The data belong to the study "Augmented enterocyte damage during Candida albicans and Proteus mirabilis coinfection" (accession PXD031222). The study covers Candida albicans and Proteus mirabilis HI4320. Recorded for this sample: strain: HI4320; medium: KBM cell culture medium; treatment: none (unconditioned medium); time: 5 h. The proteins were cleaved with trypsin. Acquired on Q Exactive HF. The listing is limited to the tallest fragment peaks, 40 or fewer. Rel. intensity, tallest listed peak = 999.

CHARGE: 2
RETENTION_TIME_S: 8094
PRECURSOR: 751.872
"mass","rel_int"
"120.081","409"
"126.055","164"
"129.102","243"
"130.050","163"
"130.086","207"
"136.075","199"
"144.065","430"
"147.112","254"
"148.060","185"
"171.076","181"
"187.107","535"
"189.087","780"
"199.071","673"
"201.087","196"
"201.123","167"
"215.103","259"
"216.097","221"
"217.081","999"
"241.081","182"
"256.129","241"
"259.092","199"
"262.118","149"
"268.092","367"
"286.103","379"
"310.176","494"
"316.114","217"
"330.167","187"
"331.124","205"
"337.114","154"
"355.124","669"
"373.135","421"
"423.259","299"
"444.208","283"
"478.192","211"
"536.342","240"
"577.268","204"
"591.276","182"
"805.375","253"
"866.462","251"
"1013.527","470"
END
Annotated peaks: 147.11 (y1 +K), 310.18 (y2 +Y), 423.26 (y3 +L), 536.34 (y4 +L), 866.46 (y7 +NTD), 1013.53 (y8 +F), 217.08 (b2 +DT), 129.10 (y1-H2O), 130.09 (y1-NH3), 199.07 (b2-H2O), 286.10 (b3-H2O), 373.14 (b4-H2O), 189.09 (a2), 187.11 (SV internal), 216.10 (NT internal), 262.12 (FN internal), 330.17 (TDL internal), 331.12 (NTD internal), 444.21 (NTDL internal), 478.19 (FNTD internal), 120.08 (immonium F), 136.08 (immonium Y)
Candidate peptides:
1. DTSSVFNTDLLYK, 0.99
Monoisotopic mass: 1501.7300 Da
Matched intensity: 65%
Bonds covered: 7 of 12
Protein match: Fumarate reductase flavoprotein subunit (frdA, B4EWY7)
Position in protein: 494-506
Protein's organism: Proteus mirabilis
Observed mass: 1501.729 Da
Stretches of unproven order: D1-T2, S3-V5, N7-D9